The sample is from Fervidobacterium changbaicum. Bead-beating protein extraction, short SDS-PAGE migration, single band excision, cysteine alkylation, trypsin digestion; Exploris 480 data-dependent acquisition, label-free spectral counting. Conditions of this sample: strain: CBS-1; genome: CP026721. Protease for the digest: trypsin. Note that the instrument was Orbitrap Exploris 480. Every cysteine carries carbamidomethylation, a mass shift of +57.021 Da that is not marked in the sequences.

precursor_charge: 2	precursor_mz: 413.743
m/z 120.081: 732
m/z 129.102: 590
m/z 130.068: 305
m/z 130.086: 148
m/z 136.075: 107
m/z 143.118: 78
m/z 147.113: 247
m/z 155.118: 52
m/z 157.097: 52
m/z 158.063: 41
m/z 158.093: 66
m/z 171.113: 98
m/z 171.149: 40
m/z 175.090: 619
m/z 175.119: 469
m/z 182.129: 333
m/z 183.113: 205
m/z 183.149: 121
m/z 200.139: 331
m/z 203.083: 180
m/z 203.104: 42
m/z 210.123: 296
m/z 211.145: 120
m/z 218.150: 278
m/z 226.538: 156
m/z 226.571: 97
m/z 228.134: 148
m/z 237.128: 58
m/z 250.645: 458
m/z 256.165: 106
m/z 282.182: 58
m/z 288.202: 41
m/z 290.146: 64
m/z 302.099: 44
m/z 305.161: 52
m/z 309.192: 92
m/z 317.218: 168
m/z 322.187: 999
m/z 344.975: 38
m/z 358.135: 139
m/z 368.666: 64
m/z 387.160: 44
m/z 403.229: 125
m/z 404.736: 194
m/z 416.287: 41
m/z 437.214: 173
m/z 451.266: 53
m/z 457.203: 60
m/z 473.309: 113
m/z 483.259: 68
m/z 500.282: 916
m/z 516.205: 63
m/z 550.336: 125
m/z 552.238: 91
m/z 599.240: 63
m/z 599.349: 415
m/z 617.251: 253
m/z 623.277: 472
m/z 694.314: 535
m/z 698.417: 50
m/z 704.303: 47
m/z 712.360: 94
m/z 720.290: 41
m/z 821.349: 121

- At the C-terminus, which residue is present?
  Arginine (R).

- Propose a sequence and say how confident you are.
  QVVPIDR [confident]

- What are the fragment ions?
  500.282 (y4), 175.119 (y1), 250.645 (y4^2), 599.349 (y5), 200.139 (a2), 210.123 (b2-H2O), 404.736 (prec-H2O^2), 228.134 (b2), 403.229 (y3), 309.192 (b3-H2O), 483.259 (y4-NH3), 158.093 (y1-NH3), 290.146 (y2), 698.417 (y6)

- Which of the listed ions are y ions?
  y1, y2, y3, y4, y5 and y6.